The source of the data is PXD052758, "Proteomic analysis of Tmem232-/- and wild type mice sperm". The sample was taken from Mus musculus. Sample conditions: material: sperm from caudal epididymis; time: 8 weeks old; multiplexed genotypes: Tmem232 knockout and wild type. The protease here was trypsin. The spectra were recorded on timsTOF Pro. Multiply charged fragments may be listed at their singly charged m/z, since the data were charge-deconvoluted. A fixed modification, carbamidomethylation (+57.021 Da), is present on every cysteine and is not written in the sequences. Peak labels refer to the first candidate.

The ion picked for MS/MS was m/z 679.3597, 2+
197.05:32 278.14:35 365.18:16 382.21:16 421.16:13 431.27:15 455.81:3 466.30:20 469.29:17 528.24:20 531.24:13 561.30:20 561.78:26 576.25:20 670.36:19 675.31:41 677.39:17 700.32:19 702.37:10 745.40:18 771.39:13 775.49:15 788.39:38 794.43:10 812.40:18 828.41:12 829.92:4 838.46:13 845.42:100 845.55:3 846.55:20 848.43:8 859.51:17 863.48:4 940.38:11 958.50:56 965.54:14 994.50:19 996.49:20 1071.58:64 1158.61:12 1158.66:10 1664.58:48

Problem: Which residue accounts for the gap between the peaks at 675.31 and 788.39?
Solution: With a residue mass of 113.08, leucine or isoleucine (L/I) matches the gap of 113.08.

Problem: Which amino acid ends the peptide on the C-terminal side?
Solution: K = lysine.

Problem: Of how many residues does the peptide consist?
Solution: Residues: 12.

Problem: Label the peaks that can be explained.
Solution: 365.18 = y3, 382.21 = b4-H2O, 431.27 = internal-LGLF, 528.24 = y4, 670.36 = precursor-H2O^2, 675.31 = y5, 788.39 = y6, 845.42 = y7, 958.50 = y8, 1071.58 = y9, 1158.61 = y10

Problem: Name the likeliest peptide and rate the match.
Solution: AQSILGLFYSMK
Assignment confidence: 0.99
Other candidates: none

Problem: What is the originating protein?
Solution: LRP2-binding protein (Lrp2bp, Q9D4C6), residues 174 to 185.

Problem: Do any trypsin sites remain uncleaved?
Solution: Zero.